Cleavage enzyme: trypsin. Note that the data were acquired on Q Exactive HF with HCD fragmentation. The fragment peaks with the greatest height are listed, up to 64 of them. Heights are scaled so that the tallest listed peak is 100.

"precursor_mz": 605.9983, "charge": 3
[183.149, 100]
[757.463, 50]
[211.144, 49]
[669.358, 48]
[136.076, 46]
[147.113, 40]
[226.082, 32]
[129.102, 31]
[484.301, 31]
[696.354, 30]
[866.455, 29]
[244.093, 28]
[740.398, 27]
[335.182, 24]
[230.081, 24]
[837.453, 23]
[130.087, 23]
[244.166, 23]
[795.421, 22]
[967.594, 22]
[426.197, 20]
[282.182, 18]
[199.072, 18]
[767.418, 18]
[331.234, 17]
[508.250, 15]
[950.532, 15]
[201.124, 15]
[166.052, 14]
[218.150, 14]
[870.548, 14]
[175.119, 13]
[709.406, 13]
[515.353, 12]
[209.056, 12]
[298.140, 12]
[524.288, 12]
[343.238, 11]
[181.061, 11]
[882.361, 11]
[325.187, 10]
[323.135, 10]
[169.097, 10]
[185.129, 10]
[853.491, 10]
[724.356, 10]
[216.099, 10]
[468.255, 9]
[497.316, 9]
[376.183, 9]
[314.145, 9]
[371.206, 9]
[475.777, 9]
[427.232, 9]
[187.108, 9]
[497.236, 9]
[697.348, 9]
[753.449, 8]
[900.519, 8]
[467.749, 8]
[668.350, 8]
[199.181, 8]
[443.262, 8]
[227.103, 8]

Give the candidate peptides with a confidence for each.
VDRPPMVAPLAPEAQPK (prob. 99%)

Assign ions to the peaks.
y1 = 147.113, y2 = 244.166, y4 = 443.262, y6 = 669.358, y6²⁺ = 335.182, y7 = 740.398, y8 = 853.491, y9 = 950.532, y9²⁺ = 475.777, b3 = 371.206, b4 = 468.255, b6 = 696.354, b7 = 795.421, b8 = 866.455, y1-H2O = 129.102, y1-NH3 = 130.087, a2 = 187.108, int. APL = 282.182, int. APE = 298.140, int. PEAQ = 426.197

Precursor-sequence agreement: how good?
Theoretical m/z 605.9977; mass error +1.0 ppm.

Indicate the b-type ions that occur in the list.
b3, b4, b6, b7 and b8.